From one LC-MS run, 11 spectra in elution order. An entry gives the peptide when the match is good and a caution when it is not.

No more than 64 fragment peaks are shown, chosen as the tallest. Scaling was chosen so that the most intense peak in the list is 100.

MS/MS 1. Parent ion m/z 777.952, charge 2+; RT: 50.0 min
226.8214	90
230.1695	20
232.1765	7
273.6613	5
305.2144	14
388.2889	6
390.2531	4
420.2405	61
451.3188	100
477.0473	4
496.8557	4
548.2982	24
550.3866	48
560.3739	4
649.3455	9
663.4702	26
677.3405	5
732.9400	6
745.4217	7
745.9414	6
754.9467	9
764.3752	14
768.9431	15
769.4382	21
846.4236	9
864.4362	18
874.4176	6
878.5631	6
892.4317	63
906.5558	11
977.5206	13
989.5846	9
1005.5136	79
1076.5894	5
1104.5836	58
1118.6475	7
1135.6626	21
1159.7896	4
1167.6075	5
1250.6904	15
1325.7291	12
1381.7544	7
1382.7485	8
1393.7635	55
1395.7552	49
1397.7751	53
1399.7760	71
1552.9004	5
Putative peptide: (+304.21)-DQTS(+27.99)QIVK(+304.21)
Reliability: 60%
Lower-ranked matches: (+304.21)-DQT(+27.99)SQIVK(+304.21) [30%]
Assigned peaks (top candidate):
226.8214	90	?
230.1695	20	?
232.1765	7	?
273.6613	5	?
305.2144	14	tag ion
388.2889	6	?
390.2531	4	?
420.2405	61	b1
451.3188	100	y1
477.0473	4	?
496.8557	4	?
548.2982	24	b2
550.3866	48	y2
560.3739	4	?
649.3455	9	b3
663.4702	26	y3
677.3405	5	?
732.9400	6	?
745.4217	7	?
745.9414	6	?
754.9467	9	?
764.3752	14	b4
768.9431	15	precursor-H2O++
769.4382	21	precursor-NH3++
846.4236	9	?
864.4362	18	a5
874.4176	6	b5-H2O
878.5631	6	?
892.4317	63	b5
906.5558	11	y5
977.5206	13	a6
989.5846	9	y6-H2O
1005.5136	79	b6
1076.5894	5	a7
1104.5836	58	b7
1118.6475	7	?
1135.6626	21	y7
1159.7896	4	?
1167.6075	5	?
1250.6904	15	?
1325.7291	12	?
1381.7544	7	?
1382.7485	8	?
1393.7635	55	?
1395.7552	49	?
1397.7751	53	?
1399.7760	71	?
1552.9004	5	?

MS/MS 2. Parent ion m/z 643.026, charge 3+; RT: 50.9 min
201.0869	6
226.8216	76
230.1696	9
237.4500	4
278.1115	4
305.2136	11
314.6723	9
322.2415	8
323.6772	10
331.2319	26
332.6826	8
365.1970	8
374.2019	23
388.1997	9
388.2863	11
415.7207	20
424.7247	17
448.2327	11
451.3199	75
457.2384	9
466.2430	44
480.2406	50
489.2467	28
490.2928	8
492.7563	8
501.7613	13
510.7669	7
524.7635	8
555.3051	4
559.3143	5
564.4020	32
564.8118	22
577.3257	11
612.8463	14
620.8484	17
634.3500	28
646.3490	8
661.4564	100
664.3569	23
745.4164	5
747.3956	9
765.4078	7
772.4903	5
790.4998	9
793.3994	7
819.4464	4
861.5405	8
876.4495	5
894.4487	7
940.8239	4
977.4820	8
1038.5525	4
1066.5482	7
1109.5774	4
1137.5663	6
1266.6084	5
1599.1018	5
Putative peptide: (+304.21)-ANSSTT(+27.99)TAAEPLK(+304.21)
Reliability: 80%
Lower-ranked matches: (+304.21)-ANSST(+27.99)TTAAEPLK(+304.21) [5%]
Assigned peaks (top candidate):
201.0869	6	int(AE)
226.8216	76	?
230.1696	9	?
237.4500	4	?
278.1115	4	?
305.2136	11	tag ion
314.6723	9	?
322.2415	8	?
323.6772	10	?
331.2319	26	y3++
332.6826	8	?
365.1970	8	?
374.2019	23	?
388.1997	9	?
388.2863	11	?
415.7207	20	?
424.7247	17	?
448.2327	11	?
451.3199	75	y1
457.2384	9	?
466.2430	44	?
480.2406	50	?
489.2467	28	?
490.2928	8	b2
492.7563	8	?
501.7613	13	?
510.7669	7	?
524.7635	8	?
555.3051	4	?
559.3143	5	b3-H2O
564.4020	32	y2
564.8118	22	?
577.3257	11	b3
612.8463	14	?
620.8484	17	?
634.3500	28	?
646.3490	8	b4-H2O
661.4564	100	y3
664.3569	23	b4
745.4164	5	?
747.3956	9	b5-H2O
765.4078	7	b5
772.4903	5	y4-H2O
790.4998	9	y4
793.3994	7	?
819.4464	4	?
861.5405	8	y5
876.4495	5	b6-H2O
894.4487	7	b6
940.8239	4	?
977.4820	8	b7-H2O
1038.5525	4	?
1066.5482	7	b8
1109.5774	4	a9
1137.5663	6	b9
1266.6084	5	b10
1599.1018	5	?

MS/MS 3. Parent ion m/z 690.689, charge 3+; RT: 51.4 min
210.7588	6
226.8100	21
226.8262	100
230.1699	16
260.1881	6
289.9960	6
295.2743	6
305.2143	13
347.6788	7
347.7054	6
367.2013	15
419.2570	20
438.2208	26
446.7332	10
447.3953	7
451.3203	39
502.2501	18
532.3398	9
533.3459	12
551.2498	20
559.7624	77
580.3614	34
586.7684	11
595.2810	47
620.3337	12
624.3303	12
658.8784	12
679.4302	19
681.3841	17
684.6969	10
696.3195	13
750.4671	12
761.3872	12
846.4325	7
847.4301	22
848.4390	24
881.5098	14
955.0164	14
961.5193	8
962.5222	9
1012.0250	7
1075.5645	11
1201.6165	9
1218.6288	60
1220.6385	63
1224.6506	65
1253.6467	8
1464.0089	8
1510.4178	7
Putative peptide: (+304.21)-W(+3.99)EHNQDAMAVEK(+304.21)
Reliability: 85%
Lower-ranked matches: none
Modified residues: a TMTpro tag on the N-terminus, oxidation to kynurenine on W1 and a TMTpro tag on K12 | Formula: C77[13C]14H142N20[15N]4O28S | Cleavages seen: 10 of 11 | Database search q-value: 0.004
Assigned peaks:
210.7588	6	?
226.8100	21	?
226.8262	100	?
230.1699	16	?
260.1881	6	?
289.9960	6	?
295.2743	6	?
305.2143	13	tag ion
347.6788	7	?
347.7054	6	?
367.2013	15	?
419.2570	20	?
438.2208	26	b4++
446.7332	10	?
447.3953	7	?
451.3203	39	y1
502.2501	18	b5++
532.3398	9	?
533.3459	12	?
551.2498	20	b6-NH3++
559.7624	77	b6++
580.3614	34	y2
586.7684	11	b7-NH3++
595.2810	47	b7++
620.3337	12	?
624.3303	12	b2
658.8784	12	?
679.4302	19	y3
681.3841	17	?
684.6969	10	?
696.3195	13	b9++
750.4671	12	y4
761.3872	12	b3
846.4325	7	?
847.4301	22	?
848.4390	24	?
881.5098	14	y5
955.0164	14	?
961.5193	8	?
962.5222	9	?
1012.0250	7	?
1075.5645	11	?
1201.6165	9	?
1218.6288	60	?
1220.6385	63	?
1224.6506	65	?
1253.6467	8	?
1464.0089	8	?
1510.4178	7	?

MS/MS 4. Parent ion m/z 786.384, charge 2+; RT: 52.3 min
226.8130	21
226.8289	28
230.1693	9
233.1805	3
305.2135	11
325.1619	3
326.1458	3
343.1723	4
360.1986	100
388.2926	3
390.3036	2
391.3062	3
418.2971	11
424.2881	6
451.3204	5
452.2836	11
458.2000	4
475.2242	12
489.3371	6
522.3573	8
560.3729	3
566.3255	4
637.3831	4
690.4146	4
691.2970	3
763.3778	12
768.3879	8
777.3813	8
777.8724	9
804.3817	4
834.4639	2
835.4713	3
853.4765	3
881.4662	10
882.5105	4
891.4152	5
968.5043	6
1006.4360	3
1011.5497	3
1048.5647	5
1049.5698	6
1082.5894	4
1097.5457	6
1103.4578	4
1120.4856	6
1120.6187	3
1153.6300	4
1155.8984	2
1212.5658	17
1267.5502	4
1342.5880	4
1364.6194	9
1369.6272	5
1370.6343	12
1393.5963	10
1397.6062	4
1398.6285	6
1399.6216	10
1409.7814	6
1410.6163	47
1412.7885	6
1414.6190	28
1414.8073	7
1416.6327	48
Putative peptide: (+304.21)-FNS(+27.99)SLSEDGQR
Reliability: 85%
Lower-ranked matches: none
Modified residues: a TMTpro tag on the N-terminus and formylation on S3 | Formula: C59[13C]7H103N17[15N]2O25 | Cleavages seen: 8 of 10 | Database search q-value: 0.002
Assigned peaks:
226.8130	21	?
226.8289	28	?
230.1693	9	?
233.1805	3	?
305.2135	11	tag ion
325.1619	3	?
326.1458	3	?
343.1723	4	y3-NH3
360.1986	100	y3
388.2926	3	?
390.3036	2	?
391.3062	3	?
418.2971	11	?
424.2881	6	a1
451.3204	5	?
452.2836	11	b1
458.2000	4	y4-NH3
475.2242	12	y4
489.3371	6	?
522.3573	8	?
560.3729	3	?
566.3255	4	b2
637.3831	4	?
690.4146	4	?
691.2970	3	y6
763.3778	12	?
768.3879	8	b4
777.3813	8	precursor-H2O++
777.8724	9	precursor-NH3++
804.3817	4	y7
834.4639	2	?
835.4713	3	?
853.4765	3	a5
881.4662	10	b5
882.5105	4	?
891.4152	5	y8
968.5043	6	b6
1006.4360	3	y9
1011.5497	3	?
1048.5647	5	?
1049.5698	6	?
1082.5894	4	?
1097.5457	6	b7
1103.4578	4	y10-NH3
1120.4856	6	y10
1120.6187	3	?
1153.6300	4	?
1155.8984	2	?
1212.5658	17	b8
1267.5502	4	?
1342.5880	4	?
1364.6194	9	?
1369.6272	5	?
1370.6343	12	?
1393.5963	10	?
1397.6062	4	?
1398.6285	6	?
1399.6216	10	?
1409.7814	6	?
1410.6163	47	?
1412.7885	6	?
1414.6190	28	?
1414.8073	7	?
1416.6327	48	?

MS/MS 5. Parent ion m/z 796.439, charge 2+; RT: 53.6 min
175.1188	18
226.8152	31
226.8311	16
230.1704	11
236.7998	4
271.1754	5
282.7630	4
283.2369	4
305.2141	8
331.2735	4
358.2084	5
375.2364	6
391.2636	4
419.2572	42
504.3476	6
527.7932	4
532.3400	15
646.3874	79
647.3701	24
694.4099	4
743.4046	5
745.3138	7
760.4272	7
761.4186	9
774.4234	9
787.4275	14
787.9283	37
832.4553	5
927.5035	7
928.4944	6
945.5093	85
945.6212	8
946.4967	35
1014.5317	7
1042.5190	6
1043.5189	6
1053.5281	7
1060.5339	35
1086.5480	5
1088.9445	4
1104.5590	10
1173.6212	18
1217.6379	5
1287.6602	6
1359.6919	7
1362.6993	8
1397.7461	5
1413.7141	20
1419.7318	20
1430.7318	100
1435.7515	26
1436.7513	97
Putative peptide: (+304.21)-NLN(+0.98)GQNGTISLR
Reliability: 99%
Lower-ranked matches: none
Modified residues: a TMTpro tag on the N-terminus and deamidation on N3 | Formula: C60[13C]7H115N19[15N]2O23 | Cleavages seen: 8 of 11
Assigned peaks:
175.1188	18	y1
226.8152	31	?
226.8311	16	?
230.1704	11	?
236.7998	4	?
271.1754	5	y2-NH3
282.7630	4	?
283.2369	4	?
305.2141	8	tag ion
331.2735	4	?
358.2084	5	y3-NH3
375.2364	6	y3
391.2636	4	a1
419.2572	42	b1
504.3476	6	a2
527.7932	4	?
532.3400	15	b2
646.3874	79	y6
647.3701	24	b3
694.4099	4	?
743.4046	5	y7-NH3
745.3138	7	?
760.4272	7	y7
761.4186	9	?
774.4234	9	?
787.4275	14	precursor-H2O++
787.9283	37	precursor-NH3++
832.4553	5	b5
927.5035	7	y9-H2O
928.4944	6	?
945.5093	85	y9
945.6212	8	?
946.4967	35	b6
1014.5317	7	?
1042.5190	6	y10-H2O
1043.5189	6	y10-NH3
1053.5281	7	?
1060.5339	35	y10
1086.5480	5	b8-H2O
1088.9445	4	?
1104.5590	10	b8
1173.6212	18	y11
1217.6379	5	b9
1287.6602	6	b10-NH3
1359.6919	7	?
1362.6993	8	?
1397.7461	5	?
1413.7141	20	?
1419.7318	20	?
1430.7318	100	?
1435.7515	26	?
1436.7513	97	?

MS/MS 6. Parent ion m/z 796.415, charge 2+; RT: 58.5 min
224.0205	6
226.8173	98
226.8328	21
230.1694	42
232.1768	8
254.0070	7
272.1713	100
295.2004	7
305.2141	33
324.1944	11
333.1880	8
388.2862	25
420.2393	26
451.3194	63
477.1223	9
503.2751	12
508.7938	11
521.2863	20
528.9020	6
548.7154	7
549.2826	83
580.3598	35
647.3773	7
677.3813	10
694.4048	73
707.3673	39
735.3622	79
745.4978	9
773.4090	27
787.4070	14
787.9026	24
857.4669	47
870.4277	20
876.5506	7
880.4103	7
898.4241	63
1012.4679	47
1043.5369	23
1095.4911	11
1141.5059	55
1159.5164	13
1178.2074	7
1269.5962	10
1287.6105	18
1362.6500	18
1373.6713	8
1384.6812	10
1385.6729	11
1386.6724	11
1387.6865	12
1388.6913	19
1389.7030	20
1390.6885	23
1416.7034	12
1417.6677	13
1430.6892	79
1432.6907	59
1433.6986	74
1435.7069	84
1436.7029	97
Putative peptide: (+304.21)-S(+27.99)EWYNEK(+304.21)
Reliability: 90%
Lower-ranked matches: none
Modified residues: a TMTpro tag on the N-terminus, formylation on S1 and a TMTpro tag on K7 | Formula: C60[13C]14H108N12[15N]4O22 | Cleavages seen: 6 of 6 | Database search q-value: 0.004
Assigned peaks:
224.0205	6	?
226.8173	98	?
226.8328	21	?
230.1694	42	?
232.1768	8	?
254.0070	7	?
272.1713	100	?
295.2004	7	?
305.2141	33	tag ion
324.1944	11	?
333.1880	8	?
388.2862	25	?
420.2393	26	b1
451.3194	63	y1
477.1223	9	?
503.2751	12	?
508.7938	11	?
521.2863	20	a2
528.9020	6	?
548.7154	7	?
549.2826	83	b2
580.3598	35	y2
647.3773	7	?
677.3813	10	y3-NH3
694.4048	73	y3
707.3673	39	a3
735.3622	79	b3
745.4978	9	?
773.4090	27	?
787.4070	14	precursor-H2O++
787.9026	24	precursor-NH3++
857.4669	47	y4
870.4277	20	a4
876.5506	7	?
880.4103	7	b4-H2O
898.4241	63	b4
1012.4679	47	b5
1043.5369	23	y5
1095.4911	11	?
1141.5059	55	b6
1159.5164	13	?
1178.2074	7	?
1269.5962	10	?
1287.6105	18	?
1362.6500	18	?
1373.6713	8	?
1384.6812	10	?
1385.6729	11	?
1386.6724	11	?
1387.6865	12	?
1388.6913	19	?
1389.7030	20	?
1390.6885	23	?
1416.7034	12	?
1417.6677	13	?
1430.6892	79	?
1432.6907	59	?
1433.6986	74	?
1435.7069	84	?
1436.7029	97	?

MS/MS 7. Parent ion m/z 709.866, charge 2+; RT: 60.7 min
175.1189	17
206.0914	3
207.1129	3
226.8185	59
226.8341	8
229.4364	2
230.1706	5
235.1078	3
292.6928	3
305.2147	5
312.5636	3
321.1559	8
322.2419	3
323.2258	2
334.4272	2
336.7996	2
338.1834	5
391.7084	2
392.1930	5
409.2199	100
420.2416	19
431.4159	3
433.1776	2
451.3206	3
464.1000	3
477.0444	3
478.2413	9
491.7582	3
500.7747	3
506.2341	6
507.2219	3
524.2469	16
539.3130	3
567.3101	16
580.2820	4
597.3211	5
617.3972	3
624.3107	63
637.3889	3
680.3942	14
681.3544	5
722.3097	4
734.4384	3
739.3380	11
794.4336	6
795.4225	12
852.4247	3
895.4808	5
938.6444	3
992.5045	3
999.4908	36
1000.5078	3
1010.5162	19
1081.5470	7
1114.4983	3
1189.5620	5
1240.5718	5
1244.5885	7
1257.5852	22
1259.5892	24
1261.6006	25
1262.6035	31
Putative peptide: (+304.21)-DFLNTN(+0.98)AYR
Reliability: 98%
Lower-ranked matches: none
Modified residues: a TMTpro tag on the N-terminus and deamidation on N6 | Formula: C57[13C]7H96N14[15N]2O20 | Cleavages seen: 8 of 8 | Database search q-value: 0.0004
Assigned peaks:
175.1189	17	y1
206.0914	3	?
207.1129	3	int(AY-CO)
226.8185	59	?
226.8341	8	?
229.4364	2	?
230.1706	5	?
235.1078	3	int(AY)
292.6928	3	?
305.2147	5	tag ion
312.5636	3	?
321.1559	8	y2-NH3
322.2419	3	?
323.2258	2	?
334.4272	2	?
336.7996	2	?
338.1834	5	y2
391.7084	2	?
392.1930	5	y3-NH3
409.2199	100	y3
420.2416	19	b1
431.4159	3	?
433.1776	2	?
451.3206	3	?
464.1000	3	?
477.0444	3	?
478.2413	9	?
491.7582	3	?
500.7747	3	?
506.2341	6	y4-H2O
507.2219	3	y4-NH3
524.2469	16	y4
539.3130	3	a2
567.3101	16	b2
580.2820	4	?
597.3211	5	?
617.3972	3	?
624.3107	63	?
637.3889	3	?
680.3942	14	b3
681.3544	5	?
722.3097	4	y6-NH3
734.4384	3	?
739.3380	11	y6
794.4336	6	b4
795.4225	12	?
852.4247	3	y7
895.4808	5	b5
938.6444	3	?
992.5045	3	b6-H2O
999.4908	36	y8
1000.5078	3	?
1010.5162	19	b6
1081.5470	7	b7
1114.4983	3	?
1189.5620	5	?
1240.5718	5	?
1244.5885	7	?
1257.5852	22	?
1259.5892	24	?
1261.6006	25	?
1262.6035	31	?

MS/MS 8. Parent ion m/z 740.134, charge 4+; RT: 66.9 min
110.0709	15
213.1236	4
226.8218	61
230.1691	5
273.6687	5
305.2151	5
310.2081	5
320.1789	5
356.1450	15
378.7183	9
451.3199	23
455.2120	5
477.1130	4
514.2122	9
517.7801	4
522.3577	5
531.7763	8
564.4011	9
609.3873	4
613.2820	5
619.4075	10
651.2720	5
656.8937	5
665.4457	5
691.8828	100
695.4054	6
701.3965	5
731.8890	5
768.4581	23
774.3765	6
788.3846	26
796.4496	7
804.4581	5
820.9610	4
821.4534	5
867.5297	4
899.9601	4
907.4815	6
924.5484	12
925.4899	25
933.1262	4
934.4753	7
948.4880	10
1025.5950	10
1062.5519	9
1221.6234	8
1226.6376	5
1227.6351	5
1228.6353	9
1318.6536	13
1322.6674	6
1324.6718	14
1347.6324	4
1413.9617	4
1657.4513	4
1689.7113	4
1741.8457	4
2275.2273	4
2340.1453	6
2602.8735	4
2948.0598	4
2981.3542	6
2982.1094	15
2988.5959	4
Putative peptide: (+304.21)-NYLTEHPEATDPRDYLQ(+0.98)SAK(+304.21)
Reliability: 85%
Lower-ranked matches: none
Modified residues: a TMTpro tag on the N-terminus, deamidation on Q17 and a TMTpro tag on K20 | Formula: C118[13C]14H203N29[15N]4O43 | Cleavages seen: 9 of 19 | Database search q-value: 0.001
Assigned peaks:
110.0709	15	imm. H
213.1236	4	?
226.8218	61	?
230.1691	5	?
273.6687	5	?
305.2151	5	tag ion
310.2081	5	?
320.1789	5	?
356.1450	15	?
378.7183	9	?
451.3199	23	y1
455.2120	5	?
477.1130	4	?
514.2122	9	int(PEATD)
517.7801	4	?
522.3577	5	y2
531.7763	8	b6++
564.4011	9	?
609.3873	4	y3
613.2820	5	?
619.4075	10	?
651.2720	5	?
656.8937	5	?
665.4457	5	?
691.8828	100	y9++
695.4054	6	b3
701.3965	5	?
731.8890	5	?
768.4581	23	a4
774.3765	6	int(PRDYLQ(+0.98))
788.3846	26	b11++
796.4496	7	b4
804.4581	5	?
820.9610	4	?
821.4534	5	?
867.5297	4	?
899.9601	4	y13++
907.4815	6	b5-H2O
924.5484	12	?
925.4899	25	b5
933.1262	4	?
934.4753	7	?
948.4880	10	y14++
1025.5950	10	?
1062.5519	9	b6
1221.6234	8	?
1226.6376	5	?
1227.6351	5	?
1228.6353	9	?
1318.6536	13	?
1322.6674	6	?
1324.6718	14	?
1347.6324	4	?
1413.9617	4	?
1657.4513	4	?
1689.7113	4	?
1741.8457	4	?
2275.2273	4	?
2340.1453	6	?
2602.8735	4	?
2948.0598	4	?
2981.3542	6	?
2982.1094	15	?
2988.5959	4	?

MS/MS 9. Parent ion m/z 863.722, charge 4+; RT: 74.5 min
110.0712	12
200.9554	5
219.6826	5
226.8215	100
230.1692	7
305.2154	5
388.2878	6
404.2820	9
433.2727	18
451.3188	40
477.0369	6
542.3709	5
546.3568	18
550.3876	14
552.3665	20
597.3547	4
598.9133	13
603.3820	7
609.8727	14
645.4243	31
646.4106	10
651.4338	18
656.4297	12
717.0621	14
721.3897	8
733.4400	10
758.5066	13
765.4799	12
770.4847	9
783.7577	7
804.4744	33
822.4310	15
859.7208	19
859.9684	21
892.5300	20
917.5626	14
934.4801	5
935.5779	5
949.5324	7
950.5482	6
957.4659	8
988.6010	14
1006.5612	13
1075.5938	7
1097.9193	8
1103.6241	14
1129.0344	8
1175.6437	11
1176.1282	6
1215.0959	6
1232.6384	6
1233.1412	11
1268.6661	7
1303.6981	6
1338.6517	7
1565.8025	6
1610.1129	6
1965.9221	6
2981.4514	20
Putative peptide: (+304.21)-VLESAIAN(+0.98)AEHNDGADIDDLK(+304.21)VTK(+304.21)
Reliability: 98%
Lower-ranked matches: none
Modified residues: a TMTpro tag on the N-terminus, deamidation on N8, a TMTpro tag on K21 and a TMTpro tag on K24 | Formula: C131[13C]21H250N32[15N]6O51 | Cleavages seen: 17 of 23 | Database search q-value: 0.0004
Assigned peaks:
110.0712	12	imm. H
200.9554	5	?
219.6826	5	?
226.8215	100	?
230.1692	7	?
305.2154	5	tag ion
388.2878	6	?
404.2820	9	b1
433.2727	18	?
451.3188	40	y1
477.0369	6	?
542.3709	5	y4++
546.3568	18	?
550.3876	14	?
552.3665	20	y2
597.3547	4	?
598.9133	13	y5++
603.3820	7	?
609.8727	14	?
645.4243	31	?
646.4106	10	b3
651.4338	18	y3
656.4297	12	y6++
717.0621	14	y14+++
721.3897	8	?
733.4400	10	b4
758.5066	13	?
765.4799	12	?
770.4847	9	y8++
783.7577	7	y16+++
804.4744	33	b5
822.4310	15	?
859.7208	19	?
859.9684	21	?
892.5300	20	?
917.5626	14	b6
934.4801	5	b21+++
935.5779	5	?
949.5324	7	y12++
950.5482	6	?
957.4659	8	?
988.6010	14	b7
1006.5612	13	y13++
1075.5938	7	?
1097.9193	8	?
1103.6241	14	b8
1129.0344	8	?
1175.6437	11	?
1176.1282	6	?
1215.0959	6	?
1232.6384	6	y17++
1233.1412	11	y17++ iso1
1268.6661	7	?
1303.6981	6	b10
1338.6517	7	?
1565.8025	6	?
1610.1129	6	?
1965.9221	6	?
2981.4514	20	?

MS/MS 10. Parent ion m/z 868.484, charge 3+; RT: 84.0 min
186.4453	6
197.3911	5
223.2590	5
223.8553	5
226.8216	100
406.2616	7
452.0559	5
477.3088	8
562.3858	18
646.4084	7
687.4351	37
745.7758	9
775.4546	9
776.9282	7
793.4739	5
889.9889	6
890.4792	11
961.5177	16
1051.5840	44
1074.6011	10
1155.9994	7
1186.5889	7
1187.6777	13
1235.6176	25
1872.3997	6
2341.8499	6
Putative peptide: (+304.21)-LDLEN(+0.98)AILIHDPQLELAPQR
Reliability: 90%
Lower-ranked matches: none
Modified residues: a TMTpro tag on the N-terminus and deamidation on N5 | Formula: C110[13C]7H192N28[15N]2O36 | Cleavages seen: 7 of 19 | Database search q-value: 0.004
Assigned peaks:
186.4453	6	?
197.3911	5	?
223.2590	5	?
223.8553	5	?
226.8216	100	?
406.2616	7	?
452.0559	5	?
477.3088	8	?
562.3858	18	?
646.4084	7	b3
687.4351	37	?
745.7758	9	?
775.4546	9	b4
776.9282	7	b11++
793.4739	5	?
889.9889	6	?
890.4792	11	b5
961.5177	16	b6
1051.5840	44	y9
1074.6011	10	b7
1155.9994	7	?
1186.5889	7	?
1187.6777	13	b8
1235.6176	25	?
1872.3997	6	?
2341.8499	6	?

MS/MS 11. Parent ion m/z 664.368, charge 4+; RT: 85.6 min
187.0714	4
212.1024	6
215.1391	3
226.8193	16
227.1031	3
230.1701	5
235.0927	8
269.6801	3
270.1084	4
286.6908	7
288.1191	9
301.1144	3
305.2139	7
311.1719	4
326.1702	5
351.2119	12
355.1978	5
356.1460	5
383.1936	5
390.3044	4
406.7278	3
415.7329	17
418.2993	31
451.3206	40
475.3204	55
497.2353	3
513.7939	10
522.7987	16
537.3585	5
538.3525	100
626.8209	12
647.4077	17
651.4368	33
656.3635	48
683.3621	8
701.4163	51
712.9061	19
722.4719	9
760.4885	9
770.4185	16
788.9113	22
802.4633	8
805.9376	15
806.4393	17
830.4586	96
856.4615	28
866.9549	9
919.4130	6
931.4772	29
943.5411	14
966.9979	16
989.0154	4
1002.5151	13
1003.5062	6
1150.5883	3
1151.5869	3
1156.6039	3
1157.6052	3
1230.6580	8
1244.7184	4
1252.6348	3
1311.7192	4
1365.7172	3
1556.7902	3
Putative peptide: no reliable match

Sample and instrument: Peptides were generated by digestion with trypsin. MS instrument: Orbitrap Fusion Lumos.